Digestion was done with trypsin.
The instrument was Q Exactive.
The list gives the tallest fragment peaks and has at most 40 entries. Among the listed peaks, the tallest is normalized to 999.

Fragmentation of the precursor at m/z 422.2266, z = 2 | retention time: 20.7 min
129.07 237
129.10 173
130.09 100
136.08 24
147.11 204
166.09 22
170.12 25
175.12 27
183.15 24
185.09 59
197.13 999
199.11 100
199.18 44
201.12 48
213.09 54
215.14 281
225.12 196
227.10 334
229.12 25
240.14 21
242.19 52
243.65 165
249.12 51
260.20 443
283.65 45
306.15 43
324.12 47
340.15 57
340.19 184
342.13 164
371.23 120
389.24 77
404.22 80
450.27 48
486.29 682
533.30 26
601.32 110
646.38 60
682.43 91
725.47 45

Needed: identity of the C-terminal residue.
The residue is lysine (K).

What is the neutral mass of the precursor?
Computed: 842.439 Da. Method: (m/z − 1.00728) × 2.

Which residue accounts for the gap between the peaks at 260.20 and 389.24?
The residue mass of glutamate (E) is 129.04, which matches the gap of 129.04.

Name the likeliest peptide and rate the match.
1) ELPDEIK (confidence 0.98)

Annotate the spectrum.
129.10 = y1-H2O | 130.09 = y1-NH3 | 147.11 = y1 | 215.14 = a2 | 225.12 = b2-H2O | 242.19 = y2-H2O | 260.20 = y2 | 324.12 = internal PDE-H2O | 340.19 = b3 | 342.13 = internal PDE | 371.23 = y3-H2O | 389.24 = y3 | 601.32 = y5

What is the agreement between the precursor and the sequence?
The expected m/z is 422.2266, making the error +0.1 ppm.

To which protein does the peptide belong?
Helicase C-terminal domain-containing protein (AA0117_g7598, A0A4Q4NBU0, Alternaria alternata), residues 114 to 120; number of other genes with the same peptide: 1.

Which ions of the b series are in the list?
b3.